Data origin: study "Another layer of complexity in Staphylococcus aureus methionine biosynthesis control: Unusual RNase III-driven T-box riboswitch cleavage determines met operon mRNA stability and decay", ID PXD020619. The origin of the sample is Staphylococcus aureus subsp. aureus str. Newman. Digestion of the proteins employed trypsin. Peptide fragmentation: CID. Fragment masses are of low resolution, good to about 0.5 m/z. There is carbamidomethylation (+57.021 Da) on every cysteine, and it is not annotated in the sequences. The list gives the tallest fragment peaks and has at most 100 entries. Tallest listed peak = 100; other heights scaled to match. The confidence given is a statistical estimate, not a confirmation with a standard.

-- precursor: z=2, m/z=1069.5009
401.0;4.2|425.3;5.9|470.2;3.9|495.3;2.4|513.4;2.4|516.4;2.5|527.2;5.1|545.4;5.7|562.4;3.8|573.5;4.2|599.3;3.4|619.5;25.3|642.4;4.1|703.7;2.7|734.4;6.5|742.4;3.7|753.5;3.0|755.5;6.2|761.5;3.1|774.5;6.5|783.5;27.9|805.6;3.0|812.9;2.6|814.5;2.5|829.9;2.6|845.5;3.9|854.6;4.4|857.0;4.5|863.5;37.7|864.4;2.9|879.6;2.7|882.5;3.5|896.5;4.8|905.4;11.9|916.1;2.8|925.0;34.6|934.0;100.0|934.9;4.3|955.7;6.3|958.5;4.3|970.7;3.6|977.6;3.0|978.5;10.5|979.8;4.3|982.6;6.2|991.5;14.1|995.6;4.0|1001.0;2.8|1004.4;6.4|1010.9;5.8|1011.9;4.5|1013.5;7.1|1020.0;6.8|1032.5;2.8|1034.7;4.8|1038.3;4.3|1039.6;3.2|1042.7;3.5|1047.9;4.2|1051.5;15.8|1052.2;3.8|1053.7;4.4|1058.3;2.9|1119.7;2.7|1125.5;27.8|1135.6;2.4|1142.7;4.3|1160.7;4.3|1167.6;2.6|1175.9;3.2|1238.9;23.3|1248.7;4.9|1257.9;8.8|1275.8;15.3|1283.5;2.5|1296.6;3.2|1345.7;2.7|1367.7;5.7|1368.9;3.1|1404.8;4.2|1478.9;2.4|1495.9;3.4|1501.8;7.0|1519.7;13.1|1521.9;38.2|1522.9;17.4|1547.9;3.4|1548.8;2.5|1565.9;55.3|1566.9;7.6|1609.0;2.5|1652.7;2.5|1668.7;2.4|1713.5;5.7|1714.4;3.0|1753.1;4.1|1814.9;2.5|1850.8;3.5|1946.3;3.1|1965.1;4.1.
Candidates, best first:
#1 VGDGPFPTELFDEDGHHIR (firm)
Mods: none
Monoisotopic mass: 2136.9865 Da
Precursor mass error: +0.4 ppm
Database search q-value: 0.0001
Protein match: Adenylosuccinate synthetase (purA, P65884)
Protein positions: 272-290
Protein's organism: Staphylococcus aureus
Precursor neutral mass: 2136.987 Da
Residues the ladder does not order: V1-G2, P5-F6, P7-T8, E9-L10, I18-R19
Assignments: 425.3 = y3; 562.4 = y4; 619.5 = y5; 734.4 = y6; 863.5 = y7; 978.5 = y8; 1125.5 = y9; 1367.7 = y11; 1565.9 = y13; 783.5 = y13++; 905.4 = y15++; 934.0 = y16++; 991.5 = y17++; 1013.5 = b10; 1160.7 = b11; 1275.8 = b12; 1519.7 = b14; 1850.8 = b17; 845.5 = y7-H2O; 925.0 = y16-H2O++; 753.5 = b8-H2O; 882.5 = b9-H2O; 995.6 = b10-H2O; 642.4 = a7; 864.4 = y7 iso1; 1368.9 = y11 iso1; 1566.9 = y13 iso1